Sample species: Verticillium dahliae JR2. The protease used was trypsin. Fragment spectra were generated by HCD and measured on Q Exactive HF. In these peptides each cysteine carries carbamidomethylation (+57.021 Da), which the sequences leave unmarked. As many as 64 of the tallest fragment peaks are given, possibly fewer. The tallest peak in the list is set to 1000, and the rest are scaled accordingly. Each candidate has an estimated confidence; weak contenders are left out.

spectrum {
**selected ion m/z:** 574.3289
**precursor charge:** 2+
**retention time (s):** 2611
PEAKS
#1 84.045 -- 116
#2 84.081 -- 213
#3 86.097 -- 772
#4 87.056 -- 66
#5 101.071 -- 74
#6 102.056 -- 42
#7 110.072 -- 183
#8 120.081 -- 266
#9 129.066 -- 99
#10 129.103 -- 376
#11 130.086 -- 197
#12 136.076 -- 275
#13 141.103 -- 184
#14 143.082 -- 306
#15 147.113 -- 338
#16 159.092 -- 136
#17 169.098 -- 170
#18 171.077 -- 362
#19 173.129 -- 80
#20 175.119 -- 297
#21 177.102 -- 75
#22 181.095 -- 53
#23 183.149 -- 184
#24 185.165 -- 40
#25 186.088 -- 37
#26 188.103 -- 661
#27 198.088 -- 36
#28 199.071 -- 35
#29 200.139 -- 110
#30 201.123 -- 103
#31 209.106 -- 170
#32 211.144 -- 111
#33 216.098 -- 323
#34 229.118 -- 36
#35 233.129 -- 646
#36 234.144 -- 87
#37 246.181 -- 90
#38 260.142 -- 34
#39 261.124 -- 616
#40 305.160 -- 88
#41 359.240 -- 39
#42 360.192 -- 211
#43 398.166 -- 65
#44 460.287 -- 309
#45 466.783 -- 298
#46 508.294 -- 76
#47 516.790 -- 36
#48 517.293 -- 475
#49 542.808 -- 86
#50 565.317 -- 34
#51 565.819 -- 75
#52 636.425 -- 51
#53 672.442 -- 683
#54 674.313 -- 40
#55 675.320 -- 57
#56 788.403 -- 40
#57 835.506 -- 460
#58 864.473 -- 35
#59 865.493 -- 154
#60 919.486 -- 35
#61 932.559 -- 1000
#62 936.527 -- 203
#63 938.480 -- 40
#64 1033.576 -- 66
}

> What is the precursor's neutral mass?
M = (m/z − 1.00728) × 2 = 1146.643 Da.

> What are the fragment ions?
ion	m/z
y1 +R	175.12
y3 +AI	359.24
y4 +T	460.29
y6 +VL	672.44
y7 +Y	835.51
y8 +P	932.56
y8(2+)	466.78
b2 +NT	216.10
b2-H2O	198.09
b2-NH3	199.07
a1	87.06
a2	188.10
parent-H2O(2+)	565.32
parent-NH3(2+)	565.82
int PY-CO	233.13
int PY	261.12
int PYV	360.19
immonium L/I	86.10
immonium Y	136.08

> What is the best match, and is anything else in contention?
NTPYVLTAIR [0.99]

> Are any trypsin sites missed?
None were missed.